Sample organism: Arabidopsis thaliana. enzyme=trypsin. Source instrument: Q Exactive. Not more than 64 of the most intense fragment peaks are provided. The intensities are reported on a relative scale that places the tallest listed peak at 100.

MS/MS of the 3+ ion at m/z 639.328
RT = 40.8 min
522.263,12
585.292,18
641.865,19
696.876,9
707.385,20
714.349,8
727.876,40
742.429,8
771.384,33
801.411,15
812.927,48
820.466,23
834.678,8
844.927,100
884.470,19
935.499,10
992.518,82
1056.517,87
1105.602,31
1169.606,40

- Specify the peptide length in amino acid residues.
  17 amino acid residues.

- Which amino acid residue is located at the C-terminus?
  R, arginine.

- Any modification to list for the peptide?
  Yes, record oxidation on M15.

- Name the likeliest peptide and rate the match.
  {"NISFGDLLGDLGKTM(+15.99)YR": "firm"}

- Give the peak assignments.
  585.292,y10++
707.385,b14-H2O++
714.349,y5
727.876,y13++
771.384,y6
801.411,y14++
812.927,y15-CH4SO++
844.927,y15++
884.470,y7
935.499,y8-CH4SO
992.518,y9-CH4SO
1056.517,y9
1105.602,y10-CH4SO
1169.606,y10

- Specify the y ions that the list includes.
  y5, y6, y7, y9, y10, y13, y14 and y15.

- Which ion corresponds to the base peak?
  m/z: 844.927 | Ion: y15++ | Description: the last 15 residues (SFGDLLGDLGKTMYR), charge 2+

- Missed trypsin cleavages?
  Uncut after K13; total 1.